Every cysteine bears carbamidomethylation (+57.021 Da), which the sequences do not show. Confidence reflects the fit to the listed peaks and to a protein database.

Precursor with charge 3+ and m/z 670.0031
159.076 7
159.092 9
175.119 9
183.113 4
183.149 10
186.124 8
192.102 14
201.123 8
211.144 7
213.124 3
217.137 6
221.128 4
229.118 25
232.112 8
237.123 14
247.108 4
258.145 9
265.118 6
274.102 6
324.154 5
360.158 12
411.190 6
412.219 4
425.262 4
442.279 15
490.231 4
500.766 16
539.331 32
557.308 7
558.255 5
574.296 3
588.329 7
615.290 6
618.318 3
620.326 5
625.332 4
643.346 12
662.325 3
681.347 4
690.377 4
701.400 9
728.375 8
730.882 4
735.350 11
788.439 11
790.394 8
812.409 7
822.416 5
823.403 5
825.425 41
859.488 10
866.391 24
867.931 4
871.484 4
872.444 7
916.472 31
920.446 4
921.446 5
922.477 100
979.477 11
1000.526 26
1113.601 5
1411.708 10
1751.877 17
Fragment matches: 175.12 y(1) +R; 615.29 y(4) +NYY; 728.38 y(5) +L; 825.43 y(6) +P; 922.48 y(7) +P; 1411.71 y(12); 872.44 y(15)^2 +FGK; 265.12 b(2) +YT; 790.39 y(14)-17^2; 247.11 b(2)-18; 411.19 b(8)-17^2; 237.12 a(2); 490.23 int PGSFT
Likeliest peptide: YTFGKPGSFTPPLNYYR
Match probability: 90%
Modifications: none
Elemental formula: C97H134N22O25
Calculated monoisotopic mass: 2006.9890 Da
Protein: Sodium/calcium exchanger membrane region domain-containing protein (NEMVEDRAFT_v1g214543, A7SMH8)
Location: 817-833
Precursor neutral mass: 2006.987 Da

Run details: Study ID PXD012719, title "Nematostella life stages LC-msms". Taxonomy: Nematostella vectensis. Enzymatic digestion was performed using trypsin. Mass spectrometer used: Q Exactive. Fragments with a clear isotope pattern were recalculated as singly charged ions.